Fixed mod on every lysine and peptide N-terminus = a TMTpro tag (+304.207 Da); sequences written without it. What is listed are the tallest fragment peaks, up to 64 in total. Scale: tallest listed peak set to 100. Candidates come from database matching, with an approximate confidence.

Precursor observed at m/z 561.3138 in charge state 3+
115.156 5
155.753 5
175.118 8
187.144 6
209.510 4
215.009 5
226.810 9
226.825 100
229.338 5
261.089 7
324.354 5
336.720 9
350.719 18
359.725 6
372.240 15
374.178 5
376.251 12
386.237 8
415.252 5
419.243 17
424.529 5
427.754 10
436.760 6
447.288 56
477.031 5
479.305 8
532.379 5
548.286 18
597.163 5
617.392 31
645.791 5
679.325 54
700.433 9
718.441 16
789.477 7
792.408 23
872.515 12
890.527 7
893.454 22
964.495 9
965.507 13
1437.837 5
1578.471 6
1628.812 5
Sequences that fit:
1. AALGTATLMELMR: 99%
Formula: C66[13C]7H129N17[15N]2O21S2
Calculated monoisotopic mass: 1680.9227 Da
Error: -1.9 ppm
Protein match: CDP-D-glucose-4,6-dehydratase (rfbG, Q6MMG6)
Residues: 105-117
Organism: Bdellovibrio bacteriovorus
Observed mass: 1680.920 Da
Assignments:
175.118  y1
419.243  y3
548.286  y4
679.325  y5
792.408  y6
893.454  y7
964.495  y8
376.251  b1
447.288  b2
617.392  b4
718.441  b5
789.477  b6
890.527  b7
700.433  b5-H2O
872.515  b7-H2O
532.379  a3
261.089  ME internal

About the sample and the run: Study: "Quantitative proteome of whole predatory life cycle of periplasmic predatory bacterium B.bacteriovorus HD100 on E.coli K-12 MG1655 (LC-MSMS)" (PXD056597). The sample was taken from Bdellovibrio bacteriovorus HD100. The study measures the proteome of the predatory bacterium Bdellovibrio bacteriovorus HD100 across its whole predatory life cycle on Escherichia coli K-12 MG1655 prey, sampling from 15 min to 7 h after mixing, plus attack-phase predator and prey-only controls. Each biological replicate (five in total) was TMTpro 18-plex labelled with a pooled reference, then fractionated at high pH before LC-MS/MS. Sample details: strain: HD100 and K-12 MG1655; material: cell pellet; genotype: wild type; medium: Ca/HEPES buffer. The digestion used trypsin. The data come from Orbitrap Fusion Lumos.